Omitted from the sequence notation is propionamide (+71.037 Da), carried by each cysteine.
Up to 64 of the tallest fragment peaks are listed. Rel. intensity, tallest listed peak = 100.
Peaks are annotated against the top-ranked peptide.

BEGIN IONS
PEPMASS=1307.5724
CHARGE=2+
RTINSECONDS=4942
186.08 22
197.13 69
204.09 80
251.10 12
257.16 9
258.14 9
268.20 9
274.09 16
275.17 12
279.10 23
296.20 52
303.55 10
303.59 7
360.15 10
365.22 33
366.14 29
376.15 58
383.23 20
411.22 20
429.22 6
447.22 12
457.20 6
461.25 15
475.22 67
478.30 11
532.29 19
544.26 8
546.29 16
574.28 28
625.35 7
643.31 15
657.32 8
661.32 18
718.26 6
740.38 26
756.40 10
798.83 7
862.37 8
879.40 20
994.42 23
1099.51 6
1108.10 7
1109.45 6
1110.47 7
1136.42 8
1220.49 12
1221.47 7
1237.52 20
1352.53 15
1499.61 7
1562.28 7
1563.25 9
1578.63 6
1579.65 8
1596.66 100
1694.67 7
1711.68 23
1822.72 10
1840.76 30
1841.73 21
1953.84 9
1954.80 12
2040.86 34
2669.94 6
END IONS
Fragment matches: {"275.17": "y2 +QK", "461.25": "y3 +W", "532.29": "y4 +A", "879.40": "y6 +W[+31.9898]E", "994.42": "y7 +D", "1109.45": "y8 +D", "1237.52": "y9 +Q", "1352.53": "y10 +D", "1499.61": "y11 +F", "1596.66": "y12 +P", "798.83": "y12²⁺", "1711.68": "y13 +D", "1840.76": "y14 +E", "2040.86": "y16 +SI", "279.10": "b2 +DY", "376.15": "b3 +P", "475.22": "b4 +V", "574.28": "b5 +V", "661.32": "b6 +S", "1953.84": "b16", "257.16": "y2-H2O", "258.14": "y2-NH3", "862.37": "y6-NH3", "1220.49": "y9-NH3", "1578.63": "y12-H2O", "1579.65": "y12-NH3", "1694.67": "y13-NH3", "1822.72": "y14-H2O", "457.20": "b4-H2O", "643.31": "b6-H2O", "756.40": "b7-H2O", "251.10": "a2", "447.22": "a4", "546.29": "a5", "197.13": "PV internal", "296.20": "PVV internal", "360.15": "DPF internal", "383.23": "PVVS internal", "625.35": "PVVSIE internal"}
Candidate: DYPVVSIEDPFDQDDW[+31.9898]EAWQK
Assignment confidence: 0.70
Also possible: none of these - 0.30
Observed mass: 2613.130 Da

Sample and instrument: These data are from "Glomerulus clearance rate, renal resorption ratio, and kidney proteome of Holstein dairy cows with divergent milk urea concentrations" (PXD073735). The sample was taken from Bos taurus. Experimental condition: strain: German Holstein; material: kidney cortex and medulla; medium: total mixed ration, 15% crude protein. Enzymatic digestion was performed using trypsin. Recorded on Q Exactive HF.